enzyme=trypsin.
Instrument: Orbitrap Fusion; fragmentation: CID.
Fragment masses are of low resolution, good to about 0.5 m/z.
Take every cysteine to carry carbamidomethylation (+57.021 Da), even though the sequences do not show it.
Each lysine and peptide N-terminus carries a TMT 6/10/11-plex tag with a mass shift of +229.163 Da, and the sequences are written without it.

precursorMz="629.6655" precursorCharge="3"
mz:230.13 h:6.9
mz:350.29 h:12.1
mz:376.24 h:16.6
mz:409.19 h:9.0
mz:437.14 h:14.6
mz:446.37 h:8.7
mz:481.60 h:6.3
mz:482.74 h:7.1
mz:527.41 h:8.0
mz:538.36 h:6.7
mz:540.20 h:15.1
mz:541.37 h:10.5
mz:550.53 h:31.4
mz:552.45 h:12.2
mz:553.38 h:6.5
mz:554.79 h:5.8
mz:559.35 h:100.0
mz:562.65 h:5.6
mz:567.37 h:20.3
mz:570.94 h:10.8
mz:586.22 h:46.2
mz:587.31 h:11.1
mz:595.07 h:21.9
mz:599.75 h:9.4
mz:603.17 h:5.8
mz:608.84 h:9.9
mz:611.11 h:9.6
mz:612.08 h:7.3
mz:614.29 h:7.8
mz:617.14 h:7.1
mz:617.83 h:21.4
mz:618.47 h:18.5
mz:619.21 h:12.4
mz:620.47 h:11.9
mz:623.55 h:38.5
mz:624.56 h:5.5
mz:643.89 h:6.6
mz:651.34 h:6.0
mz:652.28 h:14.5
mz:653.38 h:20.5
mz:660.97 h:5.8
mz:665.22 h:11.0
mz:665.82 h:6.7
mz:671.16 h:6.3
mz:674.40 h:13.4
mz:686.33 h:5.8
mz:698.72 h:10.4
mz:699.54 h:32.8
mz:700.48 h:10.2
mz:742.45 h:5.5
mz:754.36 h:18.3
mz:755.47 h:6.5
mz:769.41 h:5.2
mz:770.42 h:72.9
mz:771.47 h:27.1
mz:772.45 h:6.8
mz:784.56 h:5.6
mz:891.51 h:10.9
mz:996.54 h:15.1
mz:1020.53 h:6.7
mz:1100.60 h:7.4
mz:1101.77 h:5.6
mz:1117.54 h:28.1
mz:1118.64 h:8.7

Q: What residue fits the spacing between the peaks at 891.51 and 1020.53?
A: The residue mass of glutamate (E) is 129.04, which matches the gap of 129.02.

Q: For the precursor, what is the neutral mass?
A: 1885.975 Da, the result of (m/z minus 1.00728) times 3.

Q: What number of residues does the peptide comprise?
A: 15 residues in total.

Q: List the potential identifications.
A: GAPMLAPEHTLMSFR
How sure: firm, 99%

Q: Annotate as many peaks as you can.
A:
409.19,y3
446.37,y7^2
540.20,y4
559.35,y9^2
567.37,b9^2
586.22,b4
587.31,b4 iso1
595.07,y10^2
608.84,b10-18^2
617.83,b10^2
623.55,p-18^3
651.34,y11^2
653.38,y5
674.40,b11^2
699.54,b5
700.48,b5 iso1
742.45,a6
754.36,y6
755.47,y6 iso1
770.42,b6
771.47,b6 iso1
891.51,y7
996.54,b8
1020.53,y8
1117.54,y9
1118.64,y9 iso1